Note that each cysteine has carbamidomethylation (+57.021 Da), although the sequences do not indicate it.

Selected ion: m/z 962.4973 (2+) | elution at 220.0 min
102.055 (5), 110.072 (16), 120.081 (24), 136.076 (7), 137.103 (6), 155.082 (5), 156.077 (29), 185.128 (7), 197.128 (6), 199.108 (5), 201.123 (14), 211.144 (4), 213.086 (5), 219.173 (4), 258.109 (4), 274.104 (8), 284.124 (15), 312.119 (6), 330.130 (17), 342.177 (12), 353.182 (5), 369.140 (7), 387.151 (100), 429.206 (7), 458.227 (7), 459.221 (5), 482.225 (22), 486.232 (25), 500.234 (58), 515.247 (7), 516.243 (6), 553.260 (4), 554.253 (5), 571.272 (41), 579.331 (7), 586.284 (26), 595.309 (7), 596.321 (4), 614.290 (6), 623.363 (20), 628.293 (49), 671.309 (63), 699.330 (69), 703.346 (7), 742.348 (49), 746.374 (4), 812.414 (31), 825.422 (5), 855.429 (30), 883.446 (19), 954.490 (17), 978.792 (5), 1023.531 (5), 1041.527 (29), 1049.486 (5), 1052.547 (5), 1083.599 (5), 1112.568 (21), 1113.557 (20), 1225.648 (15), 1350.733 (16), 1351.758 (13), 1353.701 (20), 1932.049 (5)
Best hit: [Acetyl]-ASEGLAGALASVLAGQGSSVH, 99%
Mods: acetylation on the N-terminus
Elemental formula: C81H134N24O30
Calculated mass: 1922.9698 Da
Error: +5.3 ppm
Matched intensity: 71%
Cleavages seen: 16 of 20
Protein's organism: Homo sapiens
Precursor neutral mass: 1922.980 Da
Assigned peaks:
ion	m/z
y1	156.077
y3	342.177
y4	429.206
y5	486.232
y6	614.290
y7	671.309
y8	742.348
y9	855.429
y11	1041.527
y12	1112.568
y13	1225.648
y15	1353.701
b3	330.130
b4	387.151
b5	500.234
b6	571.272
b7	628.293
b8	699.330
b9	812.414
b10	883.446
b3-H2O	312.119
b4-H2O	369.140
b5-H2O	482.225
b6-H2O	553.260
internal LA	185.128
internal SEG	274.104
immonium E	102.055
immonium H	110.072

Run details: Organism: Homo sapiens. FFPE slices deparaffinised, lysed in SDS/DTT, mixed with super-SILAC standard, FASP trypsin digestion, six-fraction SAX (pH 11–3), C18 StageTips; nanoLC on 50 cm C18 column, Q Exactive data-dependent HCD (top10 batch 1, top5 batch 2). The sample: material: formalin-fixed paraffin-embedded tumor tissue; clinical group: diffuse large B-cell lymphoma; mixed: patient tumor and super-SILAC cell line standard; extract: tryptic peptides, strong anion exchange fractionation. The method of fragmentation was HCD.